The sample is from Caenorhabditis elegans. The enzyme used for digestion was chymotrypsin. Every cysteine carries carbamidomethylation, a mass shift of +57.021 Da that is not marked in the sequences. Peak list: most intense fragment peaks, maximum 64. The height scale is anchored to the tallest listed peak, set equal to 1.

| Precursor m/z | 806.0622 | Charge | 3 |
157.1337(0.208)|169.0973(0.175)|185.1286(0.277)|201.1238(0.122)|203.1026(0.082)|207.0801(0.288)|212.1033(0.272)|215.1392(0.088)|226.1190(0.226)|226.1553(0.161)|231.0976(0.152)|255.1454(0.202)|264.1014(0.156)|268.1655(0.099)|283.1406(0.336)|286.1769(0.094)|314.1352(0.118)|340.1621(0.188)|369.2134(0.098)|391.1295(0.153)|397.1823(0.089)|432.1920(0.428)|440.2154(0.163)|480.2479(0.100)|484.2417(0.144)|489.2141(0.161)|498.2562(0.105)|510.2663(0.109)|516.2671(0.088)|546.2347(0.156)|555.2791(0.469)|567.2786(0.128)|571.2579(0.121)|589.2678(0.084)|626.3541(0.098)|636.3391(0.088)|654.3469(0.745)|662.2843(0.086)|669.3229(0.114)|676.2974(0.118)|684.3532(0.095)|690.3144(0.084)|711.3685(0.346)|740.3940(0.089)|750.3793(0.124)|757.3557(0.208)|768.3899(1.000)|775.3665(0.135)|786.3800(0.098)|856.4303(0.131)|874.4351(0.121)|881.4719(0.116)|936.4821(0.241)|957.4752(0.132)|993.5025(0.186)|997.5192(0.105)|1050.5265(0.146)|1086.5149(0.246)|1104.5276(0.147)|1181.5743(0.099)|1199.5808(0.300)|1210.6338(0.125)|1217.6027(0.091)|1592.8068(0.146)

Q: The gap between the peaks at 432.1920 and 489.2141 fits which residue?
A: Taking the difference yields 57.0221, in agreement with glycine (G), residue mass 57.0215.

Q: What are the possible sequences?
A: {"LATTECVVTEIPKEEAVGGPAGGM": 0.99}

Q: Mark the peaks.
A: int PKEEAV at 654.3469, int PKEEA at 555.2791, y5 at 432.1920, int GGPA at 283.1406, y13 at 1199.5808, y2 at 207.0801, b2 at 185.1286, int GGP at 212.1033, b10-H2O at 1086.5149, int GPA at 226.1190, a2 at 157.1337, b7-H2O at 757.3557, y6 at 489.2141, y7 at 546.2347, y3 at 264.1014, int TEC at 391.1295, b10 at 1104.5276, int PKEE at 484.2417, b7 at 775.3665, b9-H2O at 957.4752, b8-H2O at 856.4303, b8 at 874.4351, b6 at 676.2974, b5-H2O at 498.2562, b3-H2O at 268.1655, y13-H2O at 1181.5743, b4-H2O at 369.2134, b3 at 286.1769, b11 at 1217.6027, b5 at 516.2671

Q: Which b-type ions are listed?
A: b2, b3, b5, b6, b7, b8, b10 and b11.

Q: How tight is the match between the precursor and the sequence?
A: Theoretical m/z 806.0627; mass error -0.6 ppm.

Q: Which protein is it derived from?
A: Chaperonin homolog Hsp-60, mitochondrial (hsp-60, P50140), residues 531 to 554.

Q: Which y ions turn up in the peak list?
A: y2, y3, y5, y6, y7 and y13.